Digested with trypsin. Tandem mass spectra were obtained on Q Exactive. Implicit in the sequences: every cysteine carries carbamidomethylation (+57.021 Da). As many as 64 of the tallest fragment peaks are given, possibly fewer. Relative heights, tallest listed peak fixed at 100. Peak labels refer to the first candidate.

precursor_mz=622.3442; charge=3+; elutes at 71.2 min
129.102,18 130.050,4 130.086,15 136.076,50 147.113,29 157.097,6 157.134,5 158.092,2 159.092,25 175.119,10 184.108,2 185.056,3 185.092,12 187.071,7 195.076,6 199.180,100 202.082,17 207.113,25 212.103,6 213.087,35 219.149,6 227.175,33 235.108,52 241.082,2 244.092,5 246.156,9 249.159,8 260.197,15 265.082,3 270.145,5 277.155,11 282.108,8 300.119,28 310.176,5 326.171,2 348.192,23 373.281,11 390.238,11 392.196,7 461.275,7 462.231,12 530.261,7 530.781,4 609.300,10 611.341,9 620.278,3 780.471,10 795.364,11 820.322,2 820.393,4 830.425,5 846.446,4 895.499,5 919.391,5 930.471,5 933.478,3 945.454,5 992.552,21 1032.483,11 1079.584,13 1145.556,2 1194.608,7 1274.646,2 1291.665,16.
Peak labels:
- y1 +K, 147.113
- y2 +L, 260.197
- y3 +L, 373.281
- y7, 780.471
- y8 +D, 895.499
- y9 +P, 992.552
- y10 +S, 1079.584
- y11 +D, 1194.608
- y12 +P, 1291.665
- b2 +II, 227.175
- b3 +Y, 390.238
- b4 +A, 461.275
- y1-H2O, 129.102
- y1-NH3, 130.086
- y12-NH3, 1274.646
- a2, 199.180
- internal SP-CO, 157.097
- internal SP, 185.092
- internal YA-CO, 207.113
- internal PD, 213.087
- internal YA, 235.108
- internal IY-CO, 249.159
- internal IY, 277.155
- internal PDS-H2O, 282.108
- internal PDS, 300.119
- internal LPD, 326.171
- internal IYA, 348.192
- internal PDGNHV, 620.278
- immonium Y, 136.076
Best hit: IIYALPDSPDGNHVLLK
Probability correct: 99%
Lower-ranked matches: none
Modifications: none
Calculated mass: 1864.0094 Da
Matched intensity: 72%
Cleavages seen: 12 of 16
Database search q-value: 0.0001
Measured neutral mass: 1864.011 Da
Order not fixed by the main ion series: G11-V14